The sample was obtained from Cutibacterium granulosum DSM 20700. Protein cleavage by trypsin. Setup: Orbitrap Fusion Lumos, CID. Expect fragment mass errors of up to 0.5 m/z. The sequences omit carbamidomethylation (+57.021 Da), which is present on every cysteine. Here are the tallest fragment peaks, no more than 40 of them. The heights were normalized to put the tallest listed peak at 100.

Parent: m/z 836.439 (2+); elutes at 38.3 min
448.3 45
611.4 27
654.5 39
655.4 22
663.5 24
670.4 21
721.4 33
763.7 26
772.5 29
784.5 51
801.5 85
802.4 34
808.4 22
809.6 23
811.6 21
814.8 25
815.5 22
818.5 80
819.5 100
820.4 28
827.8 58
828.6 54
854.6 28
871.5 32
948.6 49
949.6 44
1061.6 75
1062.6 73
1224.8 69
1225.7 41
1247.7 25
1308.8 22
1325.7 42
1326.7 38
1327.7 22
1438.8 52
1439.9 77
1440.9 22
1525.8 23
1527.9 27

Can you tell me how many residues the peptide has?
14 residues long.

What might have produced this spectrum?
RTQTNAEFLYTISK 99%

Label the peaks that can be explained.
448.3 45 y4
611.4 27 y5
654.5 39 ?
655.4 22 ?
663.5 24 b11²⁺
670.4 21 ?
721.4 33 ?
763.7 26 b13²⁺
772.5 29 ?
784.5 51 b7-NH3
801.5 85 b7
802.4 34 b7 13C
808.4 22 ?
809.6 23 ?
811.6 21 ?
814.8 25 ?
815.5 22 ?
818.5 80 ?
819.5 100 ?
820.4 28 ?
827.8 58 p-H2O²⁺
828.6 54 ?
854.6 28 y7-NH3
871.5 32 y7
948.6 49 b8
949.6 44 ?
1061.6 75 b9
1062.6 73 ?
1224.8 69 b10
1225.7 41 b10 13C
1247.7 25 ?
1308.8 22 b11-NH3
1325.7 42 b11
1326.7 38 b11 13C
1327.7 22 ?
1438.8 52 b12
1439.9 77 ?
1440.9 22 ?
1525.8 23 b13
1527.9 27 ?